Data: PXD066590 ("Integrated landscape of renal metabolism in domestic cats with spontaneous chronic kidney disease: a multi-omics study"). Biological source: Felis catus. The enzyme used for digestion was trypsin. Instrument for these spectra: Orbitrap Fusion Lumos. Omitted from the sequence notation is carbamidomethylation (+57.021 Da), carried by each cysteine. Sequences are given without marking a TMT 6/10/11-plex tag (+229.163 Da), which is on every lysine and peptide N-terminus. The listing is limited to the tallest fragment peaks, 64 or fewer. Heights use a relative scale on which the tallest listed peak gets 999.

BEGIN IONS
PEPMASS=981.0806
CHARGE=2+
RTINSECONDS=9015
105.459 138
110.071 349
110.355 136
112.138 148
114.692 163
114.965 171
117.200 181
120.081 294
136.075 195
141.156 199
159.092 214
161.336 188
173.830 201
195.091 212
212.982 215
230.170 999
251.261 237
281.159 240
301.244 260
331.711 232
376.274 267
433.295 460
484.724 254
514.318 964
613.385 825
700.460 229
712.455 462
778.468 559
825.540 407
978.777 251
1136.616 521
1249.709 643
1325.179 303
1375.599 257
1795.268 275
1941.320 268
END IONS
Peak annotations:
cleaved tag 230.170
a1 301.244
y1 376.274
y2 433.295
b3 514.318
b4 613.385
b5 712.455
y5 778.468
b6 825.540
y9 1136.616
y10 1249.709
Candidate sequences:
1. VGQVVLSGVDTMLGK (99%)
PTMs: only the fixed ones | Formula: C81[13C]8H155N19[15N]2O25S | Precursor error: +1.7 ppm | Intensity explained: 53% | Bonds covered: 7 of 14 | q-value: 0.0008 | Protein's organism: Felis catus | Order not shown by the fragments: V1-Q3, S7-D10, T11-L13